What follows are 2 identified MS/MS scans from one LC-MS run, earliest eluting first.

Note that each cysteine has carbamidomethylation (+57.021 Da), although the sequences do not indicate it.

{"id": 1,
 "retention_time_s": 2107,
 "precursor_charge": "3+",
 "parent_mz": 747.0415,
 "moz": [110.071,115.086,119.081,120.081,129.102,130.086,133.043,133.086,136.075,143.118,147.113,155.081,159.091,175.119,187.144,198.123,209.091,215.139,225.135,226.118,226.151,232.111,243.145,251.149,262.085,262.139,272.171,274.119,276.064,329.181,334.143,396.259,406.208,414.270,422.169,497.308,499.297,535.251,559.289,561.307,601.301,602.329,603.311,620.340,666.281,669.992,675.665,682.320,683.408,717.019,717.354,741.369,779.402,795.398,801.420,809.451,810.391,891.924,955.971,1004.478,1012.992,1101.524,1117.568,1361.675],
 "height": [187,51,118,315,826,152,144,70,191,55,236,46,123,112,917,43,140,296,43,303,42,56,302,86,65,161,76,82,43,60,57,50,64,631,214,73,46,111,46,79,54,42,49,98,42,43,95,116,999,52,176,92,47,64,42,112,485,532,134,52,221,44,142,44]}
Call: TLNKYWCRPPQIFLCDK
Match confidence: 0.99
Other possibilities: nothing close
Fragment assignments:
y1	147.113
y2	262.139
y3	422.169
y4	535.251
y5	682.320
y6	795.398
y9	1117.568
y9(2+)	559.289
y11(2+)	717.354
y12(2+)	810.391
y13(2+)	891.924
y14(2+)	955.971
y15(2+)	1012.992
y15(3+)	675.665
b2	215.139
b3	329.181
b5	620.340
b12(2+)	779.402
y1-H2O	129.102
y1-NH3	130.086
y15-NH3(2+)	1004.478
b5-H2O	602.329
b5-NH3	603.311
b9-H2O(2+)	601.301
a2	187.144
parent-NH3(3+)	741.369
int(PQ-CO)	198.123
int(PQ)	226.118
int(NK)	243.145
int(LC)	274.119
int(CD)	276.064
int(NKY)	406.208
int(YWCR)	666.281
imm F	120.081
imm C(cam)	133.043
imm Y	136.075
imm W	159.091

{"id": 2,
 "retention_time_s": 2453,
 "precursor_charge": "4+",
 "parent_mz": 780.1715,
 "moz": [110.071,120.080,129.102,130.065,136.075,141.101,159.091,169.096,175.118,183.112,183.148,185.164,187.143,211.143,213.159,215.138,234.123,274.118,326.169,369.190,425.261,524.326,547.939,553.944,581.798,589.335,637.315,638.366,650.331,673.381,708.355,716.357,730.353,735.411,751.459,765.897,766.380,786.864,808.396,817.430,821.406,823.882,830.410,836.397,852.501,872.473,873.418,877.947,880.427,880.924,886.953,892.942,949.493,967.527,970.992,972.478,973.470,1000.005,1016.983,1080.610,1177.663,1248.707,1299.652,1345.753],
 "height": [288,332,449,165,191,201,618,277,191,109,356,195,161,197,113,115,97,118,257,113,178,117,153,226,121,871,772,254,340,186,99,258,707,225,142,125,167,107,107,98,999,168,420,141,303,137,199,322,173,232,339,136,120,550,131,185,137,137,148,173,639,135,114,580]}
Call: APREPAIHSEGQWVTLPAPLDTINVHLR
Match confidence: 0.99
Other possibilities: nothing close
Fragment assignments:
y1	175.118
y3	425.261
y4	524.326
y5	638.366
y6	751.459
y7	852.501
y8	967.527
y9	1080.610
y10	1177.663
y10(2+)	589.335
y11	1248.707
y12	1345.753
y12(2+)	673.381
b2	169.096
b7	735.411
b8	872.473
b12(2+)	637.315
b13(2+)	730.353
b15(2+)	830.410
b15(3+)	553.944
b16(2+)	886.953
b18(2+)	970.992
b15-H2O(2+)	821.406
b16-H2O(2+)	877.947
a2	141.101
int(LP-CO)	183.148
int(TL-CO)	187.143
int(LP)	211.143
int(TL)	215.138
int(PLD)	326.169
imm H	110.071
imm W	159.091

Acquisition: Sample origin: Homo sapiens. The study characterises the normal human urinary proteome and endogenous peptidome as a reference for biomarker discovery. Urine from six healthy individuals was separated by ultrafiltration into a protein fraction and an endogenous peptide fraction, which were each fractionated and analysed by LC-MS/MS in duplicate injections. Sample conditions: material: urine; clinical group: healthy; extract: protein fraction (ultrafiltration retentate, digested); fraction: fraction 7-9; method: LC-MS/MS, Q Exactive. Precursor fragmentation: HCD.